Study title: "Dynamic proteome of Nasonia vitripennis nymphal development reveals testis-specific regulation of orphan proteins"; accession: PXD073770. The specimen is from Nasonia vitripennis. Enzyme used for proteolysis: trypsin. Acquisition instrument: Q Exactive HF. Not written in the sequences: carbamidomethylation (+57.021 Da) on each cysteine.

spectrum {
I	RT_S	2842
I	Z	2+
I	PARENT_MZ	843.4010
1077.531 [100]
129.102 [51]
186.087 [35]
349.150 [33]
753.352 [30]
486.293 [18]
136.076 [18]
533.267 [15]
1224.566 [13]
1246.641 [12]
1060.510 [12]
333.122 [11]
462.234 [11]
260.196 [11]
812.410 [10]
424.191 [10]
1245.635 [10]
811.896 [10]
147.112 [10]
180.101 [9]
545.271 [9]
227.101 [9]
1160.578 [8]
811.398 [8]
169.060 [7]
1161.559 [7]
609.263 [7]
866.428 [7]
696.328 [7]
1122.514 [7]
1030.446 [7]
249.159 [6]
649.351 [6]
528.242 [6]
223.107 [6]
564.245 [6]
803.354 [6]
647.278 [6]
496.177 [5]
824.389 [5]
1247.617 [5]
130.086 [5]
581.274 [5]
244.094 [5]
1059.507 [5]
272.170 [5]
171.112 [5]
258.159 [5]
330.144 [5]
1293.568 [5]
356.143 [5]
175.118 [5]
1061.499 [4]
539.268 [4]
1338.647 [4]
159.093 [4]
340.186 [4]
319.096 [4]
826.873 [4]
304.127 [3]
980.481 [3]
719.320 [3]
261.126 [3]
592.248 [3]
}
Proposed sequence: GQYLM(ox)PNIGYGSNQK, 0.99
PTMs: oxidation on M5
Elemental formula: C73H112N20O24S
Theoretical neutral mass: 1684.7879 Da
Mass error: -0.3 ppm
Explained intensity: 63%
Cleavages seen: 10 of 14
Source protein: 60S ribosomal protein L32 (100115795, K7J204)
Residues: 50-64
Species: Nasonia vitripennis
Order not fixed by the main ion series: G1-Q2, G11-Q14
Assigned peaks: y1-H2O = 129.10, y1-NH3 = 130.09, imm. Y = 136.08, y1 = 147.11, b2-NH3 = 169.06, int IG = 171.11, b2 = 186.09, int LM(ox) = 261.13, b3 = 349.15, int YLM(ox) = 424.19, b4 = 462.23, y5 = 533.27, y10^2 = 539.27, b5-CH4SO = 545.27, a5 = 581.27, b5-NH3 = 592.25, b5 = 609.26, y6 = 696.33, y7 = 753.35, precursor-CH4SO^2 = 811.40, precursor-CH4SO^2 13C = 811.90, y8 = 866.43, y9 = 980.48, y10-NH3 = 1060.51, y10 = 1077.53, y11 = 1224.57